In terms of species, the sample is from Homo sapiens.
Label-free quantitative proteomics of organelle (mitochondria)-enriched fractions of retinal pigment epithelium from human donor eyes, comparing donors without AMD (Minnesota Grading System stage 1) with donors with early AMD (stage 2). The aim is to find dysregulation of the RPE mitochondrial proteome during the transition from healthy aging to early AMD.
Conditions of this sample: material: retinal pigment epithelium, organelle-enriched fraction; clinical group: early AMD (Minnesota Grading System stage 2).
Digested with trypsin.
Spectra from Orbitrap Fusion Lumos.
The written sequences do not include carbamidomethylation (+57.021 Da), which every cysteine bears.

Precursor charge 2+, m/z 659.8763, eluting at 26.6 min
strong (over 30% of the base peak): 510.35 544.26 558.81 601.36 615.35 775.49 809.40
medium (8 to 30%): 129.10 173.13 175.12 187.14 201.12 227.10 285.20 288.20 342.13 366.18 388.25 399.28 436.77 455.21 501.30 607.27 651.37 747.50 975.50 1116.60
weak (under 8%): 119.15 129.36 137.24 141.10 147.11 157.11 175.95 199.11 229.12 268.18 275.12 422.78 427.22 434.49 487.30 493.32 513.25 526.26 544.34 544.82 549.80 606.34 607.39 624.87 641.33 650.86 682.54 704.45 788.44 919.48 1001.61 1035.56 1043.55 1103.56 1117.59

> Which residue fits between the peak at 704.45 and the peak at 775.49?
The spacing comes out at 71.04. That corresponds to alanine (A), residue mass 71.04.

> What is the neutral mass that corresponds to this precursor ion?
Applying (m/z − 1.00728) × 2 yields 1317.738 Da.

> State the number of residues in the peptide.
12 residues in total.

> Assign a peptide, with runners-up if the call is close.
  RKPKPPAPEDLA (confidence 99%)

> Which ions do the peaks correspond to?
mz,ion
544.26,y5
809.40,y8 +PPA
285.20,b2 +RK
510.35,b4 +PK
704.45,b6 +PP
775.49,b7 +A
388.25,b7^2
436.77,b8^2 +P
501.30,b9^2 +E
1116.60,b10 +D
558.81,b10^2
615.35,b11^2 +L
526.26,y5-H2O
919.48,y9-H2O
268.18,b2-NH3
493.32,b4-NH3
549.80,b10-H2O^2
606.34,b11-H2O^2
747.50,a7
651.37,parent-NH3^2
199.11,PE-CO internal
201.12,DL-CO internal
227.10,PE internal
229.12,DL internal
342.13,PED internal
455.21,PEDL internal
607.27,PPAPED internal

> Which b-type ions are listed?
b2, b4, b6, b7, b8, b9, b10 and b11.

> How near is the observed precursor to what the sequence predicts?
The m/z should be 659.8775 in theory, so the error is -1.8 ppm.